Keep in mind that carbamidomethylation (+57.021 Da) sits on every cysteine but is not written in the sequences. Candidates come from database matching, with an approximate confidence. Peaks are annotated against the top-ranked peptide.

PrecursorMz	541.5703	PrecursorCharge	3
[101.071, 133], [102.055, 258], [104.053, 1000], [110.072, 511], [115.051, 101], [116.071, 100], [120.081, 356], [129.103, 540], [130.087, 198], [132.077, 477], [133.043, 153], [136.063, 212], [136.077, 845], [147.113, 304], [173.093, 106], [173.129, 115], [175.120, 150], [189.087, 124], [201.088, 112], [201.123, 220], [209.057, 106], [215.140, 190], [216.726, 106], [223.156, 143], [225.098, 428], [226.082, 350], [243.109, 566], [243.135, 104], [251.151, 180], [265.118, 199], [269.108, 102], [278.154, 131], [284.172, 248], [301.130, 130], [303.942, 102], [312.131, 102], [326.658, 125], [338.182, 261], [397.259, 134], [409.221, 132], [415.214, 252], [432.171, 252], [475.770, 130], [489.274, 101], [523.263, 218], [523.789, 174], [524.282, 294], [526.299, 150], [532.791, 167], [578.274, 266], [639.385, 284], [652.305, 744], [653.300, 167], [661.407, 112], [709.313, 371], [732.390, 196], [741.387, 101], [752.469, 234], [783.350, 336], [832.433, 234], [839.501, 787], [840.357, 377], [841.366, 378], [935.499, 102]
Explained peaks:
y1: 147.11
y2: 278.15
y3: 415.21
y4: 578.27
y5: 709.31
y6: 840.36
b2: 225.10
b3: 338.18
b4: 409.22
b5: 523.26
b6: 652.31
b6²⁺: 326.66
b7: 783.35
y1-H2O: 129.10
y1-NH3: 130.09
MYH internal: 432.17
imm. E: 102.06
imm. M: 104.05
imm. H: 110.07
imm. Y: 136.08
y6 13C: 841.37
Likeliest peptide: SHLANEMMMYHMK (0.99)
Formula: C68H107N19O19S4
Share of listed intensity explained: 49%
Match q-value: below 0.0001
Measured neutral mass: 1621.689 Da
Order taken from the database: S1-H2

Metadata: Sample origin: Mus musculus. Digest: trypsin. Peptides were fragmented with HCD and the spectra were recorded on Q Exactive HF-X.